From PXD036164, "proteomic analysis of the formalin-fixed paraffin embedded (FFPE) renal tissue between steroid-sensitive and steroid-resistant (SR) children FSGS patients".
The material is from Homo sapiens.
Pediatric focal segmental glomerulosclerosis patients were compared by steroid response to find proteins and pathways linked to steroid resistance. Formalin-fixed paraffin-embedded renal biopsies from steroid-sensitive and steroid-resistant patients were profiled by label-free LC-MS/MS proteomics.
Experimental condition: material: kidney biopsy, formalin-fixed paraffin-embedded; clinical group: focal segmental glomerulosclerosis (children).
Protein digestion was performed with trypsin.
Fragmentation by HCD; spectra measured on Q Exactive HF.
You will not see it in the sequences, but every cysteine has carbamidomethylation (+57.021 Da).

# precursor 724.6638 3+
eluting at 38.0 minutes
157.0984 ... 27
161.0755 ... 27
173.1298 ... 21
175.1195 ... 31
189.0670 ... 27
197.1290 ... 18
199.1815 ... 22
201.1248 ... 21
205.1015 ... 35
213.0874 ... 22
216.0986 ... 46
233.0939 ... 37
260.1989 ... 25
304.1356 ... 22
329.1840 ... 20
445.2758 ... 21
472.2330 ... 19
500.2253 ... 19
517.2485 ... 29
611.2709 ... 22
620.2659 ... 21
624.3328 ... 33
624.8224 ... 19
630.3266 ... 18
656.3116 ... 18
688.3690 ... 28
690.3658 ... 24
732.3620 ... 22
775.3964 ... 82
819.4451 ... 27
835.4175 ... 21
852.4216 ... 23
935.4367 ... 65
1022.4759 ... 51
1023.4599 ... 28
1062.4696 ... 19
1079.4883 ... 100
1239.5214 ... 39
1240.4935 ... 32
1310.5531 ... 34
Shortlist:
1. GMSQLITMACGSCSNENALK | almost certain, 99%
Formula: C85H146N26O32S4; Monoisotopic mass: 2170.9479 Da; Mass error: +10.0 ppm; Intensity explained: 57%; Backbone bonds with an ion: 12 of 19; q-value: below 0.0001; Source protein: 4-aminobutyrate aminotransferase, mitochondrial (ABAT, P80404); Protein's organism: Homo sapiens; Neutral mass: 2170.970 Da
Assigned peaks: 161.0755: a2; 189.0670: b2; 216.0986: internal SQ; 260.1989: y2; 304.1356: internal TMA; 329.1840: internal SQL; 445.2758: y4; 500.2253: b5-NH3; 517.2485: b5; 620.2659: y11^2; 630.3266: b6; 688.3690: y6; 775.3964: y7; 935.4367: y8; 1022.4759: y9; 1062.4696: y10-NH3; 1079.4883: y10; 1239.5214: y11; 1310.5531: y12